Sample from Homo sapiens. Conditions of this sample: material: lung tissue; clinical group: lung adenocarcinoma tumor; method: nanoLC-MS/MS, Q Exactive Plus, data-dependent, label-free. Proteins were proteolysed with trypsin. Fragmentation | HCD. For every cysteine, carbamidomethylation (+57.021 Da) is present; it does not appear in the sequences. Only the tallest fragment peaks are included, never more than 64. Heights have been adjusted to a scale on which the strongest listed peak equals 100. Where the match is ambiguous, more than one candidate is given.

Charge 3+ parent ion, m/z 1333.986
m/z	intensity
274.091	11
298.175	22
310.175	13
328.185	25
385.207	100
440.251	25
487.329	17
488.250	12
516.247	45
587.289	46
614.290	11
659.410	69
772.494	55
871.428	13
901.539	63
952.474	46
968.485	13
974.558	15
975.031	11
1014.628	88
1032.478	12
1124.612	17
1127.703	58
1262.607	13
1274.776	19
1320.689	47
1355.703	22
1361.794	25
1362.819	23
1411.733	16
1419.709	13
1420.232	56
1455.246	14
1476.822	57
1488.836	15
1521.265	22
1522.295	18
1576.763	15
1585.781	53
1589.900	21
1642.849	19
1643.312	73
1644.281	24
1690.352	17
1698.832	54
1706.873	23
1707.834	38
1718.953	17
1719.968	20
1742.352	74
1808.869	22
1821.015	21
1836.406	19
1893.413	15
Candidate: DVLGMAQDEMAQAFEDWNKTELDSFLIEITANILK picked at isotope +1
Match confidence: low
Could also be: DVLGMAQDEMAQ(+0.98)AFEDWNKTELDSFLIEITANILK, low
Taxon: Homo sapiens
Measured neutral mass: 3998.936 Da (M+1 peak)
Peak identities (best match): b3-18 (310.175), b3 (328.185), b4 (385.207), y4 (487.329), a5 (488.250), b5 (516.247), b6 (587.289), y6 (659.410), y7 (772.494), y8 (901.539), y17^2 (974.558), y9 (1014.628), y19^2 (1124.612), y10 (1127.703), y11 (1274.776), y23^2 (1355.703), y12 (1361.794), y24^2 (1419.709), y25^2 (1455.246), y13 (1476.822), y27-17^2 (1576.763), y14 (1589.900), y15 (1718.953), y15+i (1719.968), y30^2 (1742.352), y32^2 (1836.406)